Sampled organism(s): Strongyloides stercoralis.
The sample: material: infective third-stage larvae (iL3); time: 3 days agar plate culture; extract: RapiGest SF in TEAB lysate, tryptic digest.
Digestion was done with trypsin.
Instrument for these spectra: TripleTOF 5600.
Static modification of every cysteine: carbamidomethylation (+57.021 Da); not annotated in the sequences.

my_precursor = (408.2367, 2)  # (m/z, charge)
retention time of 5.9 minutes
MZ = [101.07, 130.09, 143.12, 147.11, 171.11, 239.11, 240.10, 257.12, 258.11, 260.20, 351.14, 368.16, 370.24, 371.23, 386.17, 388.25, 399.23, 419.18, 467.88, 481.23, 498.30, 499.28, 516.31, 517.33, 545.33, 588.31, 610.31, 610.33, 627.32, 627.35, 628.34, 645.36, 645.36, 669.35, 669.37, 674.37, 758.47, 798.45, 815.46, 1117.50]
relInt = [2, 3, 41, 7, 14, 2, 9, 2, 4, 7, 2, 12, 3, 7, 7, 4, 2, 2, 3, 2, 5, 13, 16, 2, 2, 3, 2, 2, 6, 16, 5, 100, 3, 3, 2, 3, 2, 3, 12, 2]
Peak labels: [(147.11, "y1+ +K"), (260.20, "y2+ +I"), (388.25, "y3+ +Q"), (516.31, "y4+ +Q"), (645.36, "y5+ +E"), (171.11, "b2+ +GL"), (669.35, "b6+"), (130.09, "y1-NH3+"), (370.24, "y3-H2O+"), (371.23, "y3-NH3+"), (498.30, "y4-H2O+"), (499.28, "y4-NH3+"), (627.35, "y5-H2O+"), (143.12, "a2+"), (815.46, "precursor+"), (257.12, "int(QQ)"), (368.16, "int(EQQ-H2O)"), (386.17, "int(EQQ)"), (101.07, "imm. Q")]
Assignment: GLEQQIK 99%
Bond coverage: 5 of 6 | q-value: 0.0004 | Stretches of unproven order: G1-L2